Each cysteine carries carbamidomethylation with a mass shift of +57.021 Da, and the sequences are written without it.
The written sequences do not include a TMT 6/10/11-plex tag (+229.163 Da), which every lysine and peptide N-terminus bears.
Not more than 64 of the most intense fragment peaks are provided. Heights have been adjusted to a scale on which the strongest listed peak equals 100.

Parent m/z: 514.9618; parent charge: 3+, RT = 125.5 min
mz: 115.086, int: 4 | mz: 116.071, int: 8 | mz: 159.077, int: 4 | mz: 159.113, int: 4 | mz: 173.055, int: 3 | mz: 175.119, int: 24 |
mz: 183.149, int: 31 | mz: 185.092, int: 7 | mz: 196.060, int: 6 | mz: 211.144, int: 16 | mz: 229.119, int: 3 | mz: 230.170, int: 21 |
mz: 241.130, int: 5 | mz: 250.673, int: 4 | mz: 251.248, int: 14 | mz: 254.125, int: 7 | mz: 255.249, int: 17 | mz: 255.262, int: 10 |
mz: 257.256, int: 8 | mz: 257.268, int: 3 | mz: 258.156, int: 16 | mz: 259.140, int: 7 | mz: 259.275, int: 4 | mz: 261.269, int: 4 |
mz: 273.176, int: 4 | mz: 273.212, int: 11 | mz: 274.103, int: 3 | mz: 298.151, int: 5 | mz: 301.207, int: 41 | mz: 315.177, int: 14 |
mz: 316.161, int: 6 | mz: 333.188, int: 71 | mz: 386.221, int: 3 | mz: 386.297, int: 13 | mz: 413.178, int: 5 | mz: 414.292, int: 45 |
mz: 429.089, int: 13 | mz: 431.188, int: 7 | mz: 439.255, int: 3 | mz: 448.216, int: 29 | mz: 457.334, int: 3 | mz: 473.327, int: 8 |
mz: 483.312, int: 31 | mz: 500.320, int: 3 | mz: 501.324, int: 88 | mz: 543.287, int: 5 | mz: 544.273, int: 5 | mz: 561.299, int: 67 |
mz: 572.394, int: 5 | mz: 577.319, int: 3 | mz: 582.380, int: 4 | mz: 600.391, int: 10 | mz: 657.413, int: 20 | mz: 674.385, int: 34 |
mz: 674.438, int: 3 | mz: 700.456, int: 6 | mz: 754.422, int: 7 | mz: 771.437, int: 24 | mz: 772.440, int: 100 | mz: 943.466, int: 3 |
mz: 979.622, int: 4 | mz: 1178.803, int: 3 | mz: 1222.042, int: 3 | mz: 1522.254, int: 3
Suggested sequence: AISVGDPLLDGTR
Estimated confidence: very high, 99%
Mods: only the fixed ones
Formula: C64[13C]4H116N17[15N]O22
Explained intensity: 82%
Bond coverage: 11 of 12
Organism: Cyprinodon variegatus
Measured neutral mass: 1541.864 Da
Fragment matches: internal GT (159.077); internal GD (173.055); y1 (175.119); internal PL-28 (183.149); internal PL (211.144); internal LD (229.119); cleaved tag (230.170); y2-18 (258.156); y2-17 (259.140); a1 (273.212); internal DGT (274.103); b1 (301.207); y3-18 (315.177); y3-17 (316.161); y3 (333.188); y7(2+) (386.221); a2 (386.297); b2 (414.292); y4-17 (431.188); internal DPLL (439.255); y4 (448.216); a3 (473.327); b3-18 (483.312); b3 (501.324); y5-18 (543.287); y5-17 (544.273); y5 (561.299); a4 (572.394); b4-18 (582.380); b4 (600.391); b5 (657.413); y6 (674.385); y7 (771.437); b6 (772.440)

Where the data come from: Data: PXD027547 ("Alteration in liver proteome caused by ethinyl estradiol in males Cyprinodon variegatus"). Derived from Cyprinodon variegatus. Proteins were digested with trypsin. Instrument for these spectra: LTQ Orbitrap Elite.